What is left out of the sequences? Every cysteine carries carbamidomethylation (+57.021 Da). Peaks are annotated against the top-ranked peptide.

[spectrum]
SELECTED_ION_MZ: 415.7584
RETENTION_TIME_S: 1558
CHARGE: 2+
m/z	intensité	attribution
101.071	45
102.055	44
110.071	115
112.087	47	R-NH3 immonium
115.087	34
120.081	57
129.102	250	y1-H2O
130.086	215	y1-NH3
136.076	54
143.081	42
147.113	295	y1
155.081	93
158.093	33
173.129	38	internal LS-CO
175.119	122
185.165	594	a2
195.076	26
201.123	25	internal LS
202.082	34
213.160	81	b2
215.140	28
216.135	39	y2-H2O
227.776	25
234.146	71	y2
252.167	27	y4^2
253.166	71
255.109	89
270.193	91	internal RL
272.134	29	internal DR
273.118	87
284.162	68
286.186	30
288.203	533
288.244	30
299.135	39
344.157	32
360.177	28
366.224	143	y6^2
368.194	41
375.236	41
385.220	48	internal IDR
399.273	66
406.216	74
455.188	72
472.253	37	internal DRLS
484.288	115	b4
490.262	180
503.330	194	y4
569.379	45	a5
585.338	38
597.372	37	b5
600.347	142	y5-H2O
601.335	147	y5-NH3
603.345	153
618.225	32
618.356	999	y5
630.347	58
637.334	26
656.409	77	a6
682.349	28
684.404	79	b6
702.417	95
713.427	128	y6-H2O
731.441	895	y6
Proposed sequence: VIDRLSK
Certainty: secure
Alternatives: n/a
Modifications: none | Molecular formula: C36H67N11O11 | Theoretical neutral mass: 829.5022 Da | Precursor mass error: +0.1 ppm | Matched intensity: 65% | Protein: Collagen alpha-1(VI) chain (Col6a1, Q04857) | Residues: 640-646 | Protein's organism: Mus musculus

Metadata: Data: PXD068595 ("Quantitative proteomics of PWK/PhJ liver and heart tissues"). The sample material stems from Mus musculus. The sample: strain: PWK/PhJ; material: heart. Enzyme used for proteolysis: trypsin. The fragmentation method was HCD, and the measurements were made on Orbitrap Exploris 480.